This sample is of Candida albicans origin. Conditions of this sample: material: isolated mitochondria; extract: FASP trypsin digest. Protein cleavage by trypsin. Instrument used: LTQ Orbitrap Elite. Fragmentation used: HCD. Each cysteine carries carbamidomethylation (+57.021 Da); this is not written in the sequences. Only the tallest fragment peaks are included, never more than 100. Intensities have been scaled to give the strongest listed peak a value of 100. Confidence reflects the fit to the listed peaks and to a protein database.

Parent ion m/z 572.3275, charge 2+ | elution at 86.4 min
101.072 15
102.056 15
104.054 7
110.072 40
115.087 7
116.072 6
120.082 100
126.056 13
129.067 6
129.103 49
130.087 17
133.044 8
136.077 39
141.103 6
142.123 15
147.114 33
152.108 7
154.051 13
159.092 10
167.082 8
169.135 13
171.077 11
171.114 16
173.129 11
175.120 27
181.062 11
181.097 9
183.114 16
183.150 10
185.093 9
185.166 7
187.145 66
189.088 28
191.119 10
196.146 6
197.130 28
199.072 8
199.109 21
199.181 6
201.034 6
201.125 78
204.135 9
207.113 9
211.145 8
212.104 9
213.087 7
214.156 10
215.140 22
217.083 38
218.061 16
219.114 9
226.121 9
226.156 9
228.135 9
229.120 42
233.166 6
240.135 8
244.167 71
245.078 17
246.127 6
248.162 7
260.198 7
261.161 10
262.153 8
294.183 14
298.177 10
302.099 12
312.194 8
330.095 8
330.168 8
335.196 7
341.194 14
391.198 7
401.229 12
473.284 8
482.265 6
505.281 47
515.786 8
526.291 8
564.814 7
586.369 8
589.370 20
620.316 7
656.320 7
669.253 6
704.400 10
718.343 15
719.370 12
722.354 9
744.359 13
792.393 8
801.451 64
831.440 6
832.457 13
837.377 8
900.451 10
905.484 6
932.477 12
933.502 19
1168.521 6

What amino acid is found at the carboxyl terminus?
It is lysine (K).

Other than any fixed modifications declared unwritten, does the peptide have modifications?
None.

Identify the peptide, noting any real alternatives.
IPTIVDPNFK, near certain

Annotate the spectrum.
147.114: y1; 294.183: y2; 505.281: y4; 620.316: y5; 719.370: y6; 832.457: y7; 933.502: y8; 515.786: y9++; 211.145: b2; 312.194: b3; 129.103: y1-H2O; 130.087: y1-NH3; 391.198: y3-NH3; 183.150: a2; 120.082: immonium F

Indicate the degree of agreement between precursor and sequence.
The expected m/z is 572.3241, making the error +6.0 ppm.

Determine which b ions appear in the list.
b2 and b3.